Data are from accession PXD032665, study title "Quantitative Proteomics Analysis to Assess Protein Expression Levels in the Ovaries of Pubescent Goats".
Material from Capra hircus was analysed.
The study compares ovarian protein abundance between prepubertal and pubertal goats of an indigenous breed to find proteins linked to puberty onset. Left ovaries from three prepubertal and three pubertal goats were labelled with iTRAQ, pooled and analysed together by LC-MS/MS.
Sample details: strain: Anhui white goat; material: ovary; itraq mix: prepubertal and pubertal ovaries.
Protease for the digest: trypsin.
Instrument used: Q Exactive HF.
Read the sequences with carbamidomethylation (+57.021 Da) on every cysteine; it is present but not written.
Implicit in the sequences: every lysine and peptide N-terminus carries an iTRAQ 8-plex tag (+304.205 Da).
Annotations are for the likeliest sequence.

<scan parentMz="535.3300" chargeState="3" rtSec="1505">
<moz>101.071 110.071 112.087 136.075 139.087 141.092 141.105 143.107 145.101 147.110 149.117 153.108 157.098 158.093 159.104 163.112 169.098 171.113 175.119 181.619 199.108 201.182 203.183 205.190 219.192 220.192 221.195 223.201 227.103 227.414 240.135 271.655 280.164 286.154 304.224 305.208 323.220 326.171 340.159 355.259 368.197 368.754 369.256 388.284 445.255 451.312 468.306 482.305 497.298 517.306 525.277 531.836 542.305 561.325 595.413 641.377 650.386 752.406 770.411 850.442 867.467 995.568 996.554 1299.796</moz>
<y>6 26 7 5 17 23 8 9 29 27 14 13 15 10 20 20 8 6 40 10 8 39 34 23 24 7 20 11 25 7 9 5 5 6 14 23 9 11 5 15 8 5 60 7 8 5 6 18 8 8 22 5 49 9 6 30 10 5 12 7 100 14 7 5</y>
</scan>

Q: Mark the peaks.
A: 101.071 is imm. Q, 112.087 is imm. R-NH3, 158.093 is y1-NH3, 175.119 is y1, 240.135 is internal PAA, 271.655 is y5++, 286.154 is y2-NH3, 326.171 is internal PEV, 369.256 is b1++, 445.255 is y4, 482.305 is b3++, 525.277 is y5-NH3, 531.836 is b4++, 542.305 is y5, 641.377 is y6, 752.406 is y7-H2O, 770.411 is y7, 850.442 is y8-NH3, 867.467 is y8

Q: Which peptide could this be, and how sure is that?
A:
1. KPEVPAAQR (confident)

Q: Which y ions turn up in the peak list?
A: y1, y4, y5, y6, y7 and y8.